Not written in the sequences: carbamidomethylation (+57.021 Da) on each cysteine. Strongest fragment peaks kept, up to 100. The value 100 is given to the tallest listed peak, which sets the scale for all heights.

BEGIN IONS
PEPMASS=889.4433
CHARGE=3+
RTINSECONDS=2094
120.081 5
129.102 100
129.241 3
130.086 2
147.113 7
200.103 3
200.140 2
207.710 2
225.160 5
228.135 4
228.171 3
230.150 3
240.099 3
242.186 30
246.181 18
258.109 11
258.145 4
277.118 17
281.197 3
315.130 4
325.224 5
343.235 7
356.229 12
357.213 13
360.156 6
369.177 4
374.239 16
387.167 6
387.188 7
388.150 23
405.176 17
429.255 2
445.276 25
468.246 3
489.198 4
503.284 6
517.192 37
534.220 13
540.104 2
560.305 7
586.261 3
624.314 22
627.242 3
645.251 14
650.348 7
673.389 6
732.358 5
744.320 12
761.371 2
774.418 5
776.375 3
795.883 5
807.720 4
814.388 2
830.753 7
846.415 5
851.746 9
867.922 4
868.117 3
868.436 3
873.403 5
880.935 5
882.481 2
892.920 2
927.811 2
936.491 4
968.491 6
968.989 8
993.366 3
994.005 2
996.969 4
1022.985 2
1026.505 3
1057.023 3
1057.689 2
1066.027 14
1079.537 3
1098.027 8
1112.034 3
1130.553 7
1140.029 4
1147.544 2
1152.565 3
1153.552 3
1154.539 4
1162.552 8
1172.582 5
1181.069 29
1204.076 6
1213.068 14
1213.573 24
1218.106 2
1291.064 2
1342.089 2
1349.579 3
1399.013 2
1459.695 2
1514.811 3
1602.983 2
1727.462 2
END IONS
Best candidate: LKTEGSDLCDRVSEM(ox)QKLDAQVK (0.99)
Mods: oxidation on M15; Chemical formula: C109H188N32O41S2; Monoisotopic mass: 2665.3051 Da; Error: +1.1 ppm; Explained intensity: 53%; Source protein: Dolichyl-diphosphooligosaccharide--protein glycosyltransferase subunit 1 (RPN1, P04843); Protein positions: 537-559; Species: Homo sapiens; Precursor neutral mass: 2665.308 Da; Order taken from the database: G5-D7, L8-D10, R11-E14, M15-K17
Fragment assignments:
m/z 129.102: y1-H2O
m/z 130.086: y1-NH3
m/z 147.113: y1
m/z 225.160: b2-NH3
m/z 228.171: y2-H2O
m/z 242.186: b2
m/z 246.181: y2
m/z 315.130: internal DAQ
m/z 325.224: b3-H2O
m/z 343.235: b3
m/z 356.229: y3-H2O
m/z 357.213: y3-NH3
m/z 374.239: y3
m/z 445.276: y4
m/z 560.305: y5
m/z 673.389: y6
m/z 774.418: y13++
m/z 795.883: b14++
m/z 851.746: y22+++
m/z 868.117: precursor-CH4SO+++
m/z 936.491: y16-CH4SO++
m/z 968.491: y16++
m/z 968.989: y16++ isotope
m/z 1066.027: y19-CH4SO++
m/z 1098.027: y19++
m/z 1130.553: y20-CH4SO++
m/z 1153.552: y20-H2O++
m/z 1162.552: y20++
m/z 1181.069: y21-CH4SO++
m/z 1204.076: y21-H2O++
m/z 1213.068: y21++
m/z 1213.573: y21++ isotope

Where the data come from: Derived from Homo sapiens. Experimental condition: clinical group: histologically normal; time: fetal; material: ovary; extract: basic reversed-phase peptide fractionation; method: basic reversed-phase fractionation, LTQ Orbitrap Elite; fraction: 07. The protein sample was treated with trypsin for digestion. Spectra were acquired by HCD fragmentation.